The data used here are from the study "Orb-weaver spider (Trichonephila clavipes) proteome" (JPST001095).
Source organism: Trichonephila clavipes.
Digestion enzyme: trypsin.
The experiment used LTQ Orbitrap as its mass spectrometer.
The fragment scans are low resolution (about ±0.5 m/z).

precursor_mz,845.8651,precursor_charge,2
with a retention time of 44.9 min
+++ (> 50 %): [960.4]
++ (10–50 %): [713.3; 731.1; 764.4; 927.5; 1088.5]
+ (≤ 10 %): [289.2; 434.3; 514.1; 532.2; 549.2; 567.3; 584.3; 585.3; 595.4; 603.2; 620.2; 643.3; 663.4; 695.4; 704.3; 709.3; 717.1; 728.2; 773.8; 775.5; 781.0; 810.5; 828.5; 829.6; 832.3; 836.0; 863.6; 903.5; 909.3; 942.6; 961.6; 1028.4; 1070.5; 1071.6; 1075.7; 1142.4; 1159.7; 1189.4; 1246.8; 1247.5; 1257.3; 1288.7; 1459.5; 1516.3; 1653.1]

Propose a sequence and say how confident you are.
{"GSEEEAQPVTNDSDGR": "99%"}

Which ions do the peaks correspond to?
y5: 549.2
b6-H2O: 585.3
b6: 603.2
y6: 663.4
b7-H2O: 713.3
b7: 731.1
y7: 764.4
b8: 828.5
b8 13C: 829.6
b9-H2O: 909.3
b9: 927.5
y9-H2O: 942.6
y9: 960.4
y9 13C: 961.6
b10: 1028.4
y10-NH3: 1071.6
y10: 1088.5
y11: 1159.7
y12: 1288.7
b14: 1459.5

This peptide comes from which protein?
Uncharacterized protein (TNCV_844411, A0A8X7BLG6), residues 1145 to 1160.

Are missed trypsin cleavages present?
The peptide contains none.

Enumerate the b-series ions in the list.
b6, b7, b8, b9, b10 and b14.

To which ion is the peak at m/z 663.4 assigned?
The ion y6 gives the peak at m/z 663.4; it corresponds to the last 6 residues (NDSDGR), charge 1+.